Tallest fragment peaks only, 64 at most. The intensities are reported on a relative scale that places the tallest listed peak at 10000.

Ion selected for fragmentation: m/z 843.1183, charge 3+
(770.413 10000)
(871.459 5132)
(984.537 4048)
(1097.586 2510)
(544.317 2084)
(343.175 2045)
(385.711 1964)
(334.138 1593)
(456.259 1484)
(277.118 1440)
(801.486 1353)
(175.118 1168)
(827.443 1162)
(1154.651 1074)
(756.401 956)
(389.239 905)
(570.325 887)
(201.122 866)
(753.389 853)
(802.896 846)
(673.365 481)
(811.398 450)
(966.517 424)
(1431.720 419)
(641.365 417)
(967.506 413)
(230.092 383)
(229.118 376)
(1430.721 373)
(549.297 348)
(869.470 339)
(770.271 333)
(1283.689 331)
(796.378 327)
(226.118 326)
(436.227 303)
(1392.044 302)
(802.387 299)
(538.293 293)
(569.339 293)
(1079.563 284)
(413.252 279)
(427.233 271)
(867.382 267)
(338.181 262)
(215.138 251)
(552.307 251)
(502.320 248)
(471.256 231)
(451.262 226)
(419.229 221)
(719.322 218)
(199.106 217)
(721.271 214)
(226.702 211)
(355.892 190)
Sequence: DINKVADDLLFEGLLTPEGAQIR
Estimated probability: 0.98
Next best: none close
Elemental formula: C112H183N29O37 | Error: +0.0 ppm | Source protein: Spectrin alpha chain, erythrocytic 1 (SPTA1, P02549) | Residues: 1136-1158 | Taxon: Homo sapiens | Observed mass: 2526.333 Da | Stretches of unproven order: D1-I2, N3-K4, D8-L10, G19-I22
Ion assignments:
175.118 → y1
199.106 → internal-TP
201.122 → a2
215.138 → internal-LT
229.118 → b2
277.118 → internal-FE
334.138 → internal-FEG
385.711 → y7++
413.252 → internal-NKVA
427.233 → y8-H2O++
436.227 → y8++
471.256 → b4
544.317 → y5
549.297 → b10++
552.307 → b5-H2O
570.325 → b5
641.365 → b6
673.365 → y6
753.389 → y7-NH3
756.401 → b7
770.413 → y7
871.459 → y8
967.506 → y9-NH3
984.537 → y9
1079.563 → b10-H2O
1097.586 → b10
1154.651 → y11
1283.689 → y12
1430.721 → b13
1431.720 → b13 isotope

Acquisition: Sample origin: Homo sapiens. Conditions of this sample: material: lung tissue; clinical group: adjacent non-tumor lung; method: label-free LC-MS/MS, Q Exactive, basic reversed-phase fractionation; fraction: bRPLC fraction 02. Proteins were cut into peptides with trypsin. Fragmentation was done with HCD.